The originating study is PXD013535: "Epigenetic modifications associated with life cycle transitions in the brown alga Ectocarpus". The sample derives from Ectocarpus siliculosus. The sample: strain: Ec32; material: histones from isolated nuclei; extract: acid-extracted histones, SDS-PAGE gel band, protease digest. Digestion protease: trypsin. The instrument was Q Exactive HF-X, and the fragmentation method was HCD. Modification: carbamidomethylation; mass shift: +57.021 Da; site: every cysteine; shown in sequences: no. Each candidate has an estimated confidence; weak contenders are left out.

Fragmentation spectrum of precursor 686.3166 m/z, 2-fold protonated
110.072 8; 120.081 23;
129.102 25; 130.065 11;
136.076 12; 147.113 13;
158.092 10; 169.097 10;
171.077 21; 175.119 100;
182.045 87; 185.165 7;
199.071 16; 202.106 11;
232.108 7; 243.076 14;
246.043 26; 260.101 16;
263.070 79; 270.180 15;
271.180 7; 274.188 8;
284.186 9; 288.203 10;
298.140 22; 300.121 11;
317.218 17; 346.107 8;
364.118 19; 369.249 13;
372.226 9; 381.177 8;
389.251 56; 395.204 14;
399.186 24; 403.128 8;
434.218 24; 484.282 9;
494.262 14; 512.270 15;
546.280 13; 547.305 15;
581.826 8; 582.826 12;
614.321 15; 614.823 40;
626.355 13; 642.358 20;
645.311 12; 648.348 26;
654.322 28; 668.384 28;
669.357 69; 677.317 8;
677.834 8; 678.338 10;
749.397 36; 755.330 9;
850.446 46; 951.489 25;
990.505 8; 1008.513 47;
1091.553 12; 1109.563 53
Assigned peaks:
- 175.119: y1 +R
- 274.188: y2 +V
- 434.218: y3 +C
- 547.305: y4 +L
- 648.348: y5 +T
- 749.397: y6 +T
- 850.446: y7 +T
- 951.489: y8 +T
- 1008.513: y9 +G
- 1109.563: y10 +T
- 263.070: b2 +DM(ox)
- 364.118: b3 +T
- 158.092: y1-NH3
- 990.505: y9-H2O
- 1091.553: y10-H2O
- 546.280: y10-H2O++
- 199.071: b2-CH4SO
- 300.121: b3-CH4SO
- 346.107: b3-H2O
- 403.128: b4-H2O
- 677.317: precursor-H2O++
Candidates, best first:
- DM(ox)TGTTTTLCVR - 0.99
Mods: oxidation on M2
Mass error: +1.2 ppm
Intensity explained: 42%
Bond coverage: 10 of 11
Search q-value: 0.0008
Protein: ferredoxin--NADP(+) reductase (Esi_0112_0005, D8LCX8)
Location: 171-182
Measured neutral mass: 1370.619 Da